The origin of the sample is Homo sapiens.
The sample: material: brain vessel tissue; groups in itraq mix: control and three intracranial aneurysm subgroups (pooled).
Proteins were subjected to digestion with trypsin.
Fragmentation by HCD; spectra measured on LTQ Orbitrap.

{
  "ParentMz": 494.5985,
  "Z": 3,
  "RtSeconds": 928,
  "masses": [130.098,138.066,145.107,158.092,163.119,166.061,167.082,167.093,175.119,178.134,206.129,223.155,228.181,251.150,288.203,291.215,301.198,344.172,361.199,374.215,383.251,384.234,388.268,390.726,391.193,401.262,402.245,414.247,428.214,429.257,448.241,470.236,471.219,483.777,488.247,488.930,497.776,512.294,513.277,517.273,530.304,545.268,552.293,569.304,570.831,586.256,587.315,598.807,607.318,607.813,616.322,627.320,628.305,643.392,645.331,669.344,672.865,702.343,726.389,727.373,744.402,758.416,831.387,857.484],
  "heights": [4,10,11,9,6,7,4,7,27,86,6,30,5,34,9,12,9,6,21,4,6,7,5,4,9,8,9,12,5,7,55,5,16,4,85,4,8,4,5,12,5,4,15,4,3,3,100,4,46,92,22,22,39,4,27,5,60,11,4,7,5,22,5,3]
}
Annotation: 175.119 is y1, 391.193 is y3, 488.247 is y4, 587.315 is y5, 702.343 is y6, 831.387 is y7, 552.293 is y8^2+, 616.322 is y9^2+, 672.865 is y10^2+, 251.150 is b2, 390.726 is b5^2+, 448.241 is b6^2+, 497.776 is b7^2+, 158.092 is y1-17, 470.236 is y4-18, 471.219 is y4-17, 569.304 is y5-18, 607.318 is y9-18^2+, 607.813 is y9-17^2+, 361.199 is b3-18, 645.331 is b10-18^2+, 223.155 is a2, 384.234 is internal K[iTRAQ4plex]E-18, 401.262 is internal QK[iTRAQ4plex], 402.245 is internal K[iTRAQ4plex]E, 512.294 is internal QK[iTRAQ4plex]E-18, 517.273 is internal K[iTRAQ4plex]ED, 530.304 is internal QK[iTRAQ4plex]E, 643.392 is internal IQK[iTRAQ4plex]E
Hits:
#1 HIQK[iTRAQ4plex]EDVPSER (secure)
PTMs: an iTRAQ 4-plex tag on K4 | Elemental formula: C60[13C]3H104N19[15N]O21 | Calculated monoisotopic mass: 1480.7756 Da | Precursor mass error: -1.3 ppm | Intensity explained: 67% | Cleavages seen: 9 of 10 | Source protein: Alpha-S1-casein (CSN1S1, P02662) | Measured neutral mass: 1480.774 Da